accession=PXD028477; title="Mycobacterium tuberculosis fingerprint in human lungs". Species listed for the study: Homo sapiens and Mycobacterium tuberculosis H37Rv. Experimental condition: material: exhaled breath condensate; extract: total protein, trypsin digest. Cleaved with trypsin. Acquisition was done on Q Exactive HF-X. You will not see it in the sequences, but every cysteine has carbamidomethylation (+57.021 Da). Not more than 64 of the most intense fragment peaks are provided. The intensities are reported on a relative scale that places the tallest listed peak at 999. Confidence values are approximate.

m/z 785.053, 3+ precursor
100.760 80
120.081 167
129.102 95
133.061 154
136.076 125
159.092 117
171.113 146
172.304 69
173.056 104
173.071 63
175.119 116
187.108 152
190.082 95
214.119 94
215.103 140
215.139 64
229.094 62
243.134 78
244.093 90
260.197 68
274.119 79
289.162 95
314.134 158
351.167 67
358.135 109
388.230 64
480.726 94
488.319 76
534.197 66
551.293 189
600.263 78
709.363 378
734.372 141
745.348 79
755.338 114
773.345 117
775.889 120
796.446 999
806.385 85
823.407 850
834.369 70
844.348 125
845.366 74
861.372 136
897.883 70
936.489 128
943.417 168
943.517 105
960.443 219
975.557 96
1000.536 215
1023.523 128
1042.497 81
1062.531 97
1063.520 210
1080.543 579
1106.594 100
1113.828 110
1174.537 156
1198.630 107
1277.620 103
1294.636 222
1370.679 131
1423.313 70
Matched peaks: 175.12 (y1 +R) | 289.16 (y2 +N) | 388.23 (y3 +V) | 551.29 (y4 +Y) | 709.36 (y6 +GT) | 823.41 (y7 +N) | 936.49 (y8 +L) | 1023.52 (y9 +S) | 1080.54 (y10 +G) | 1294.64 (y12 +DV) | 243.13 (b2 +LE) | 600.26 (b5 +NNE) | 861.37 (b7 +FN) | 960.44 (b8 +V) | 1174.54 (b10 +VD) | 806.39 (y7-17) | 1062.53 (y10-18) | 1063.52 (y10-17) | 1277.62 (y12-17) | 844.35 (b7-17) | 943.42 (b8-17) | 215.14 (a2) | 187.11 (internal VD-28) | 214.12 (internal NV) | 215.10 (internal VD) | 229.09 (internal NN) | 244.09 (internal EN) | 358.14 (internal ENN) | 120.08 (F immonium) | 136.08 (Y immonium)
Shortlist:
- LENNEFNVVDVGSLNGTYVNR (99%)
Modified residues: none
Molecular formula: C101H157N29O36
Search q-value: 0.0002
Protein match: Glycogen accumulation regulator GarA (garA, P9WJA9)
Position in protein: 103-123
Organism: Mycobacterium tuberculosis
Stretches of unproven order: L1-E2, N3-E5, F6-N7, G16-T17
Probable second peptide in the scan: TPDGPTGFPPGLWAR, 2+, precursor 784.89. Ions: 314.13 (b3) | 773.35 (b8) | 796.45 (y7) | 943.52 (y8) | 1000.54 (y9) | 1198.63 (y11) | 1370.68 (y13)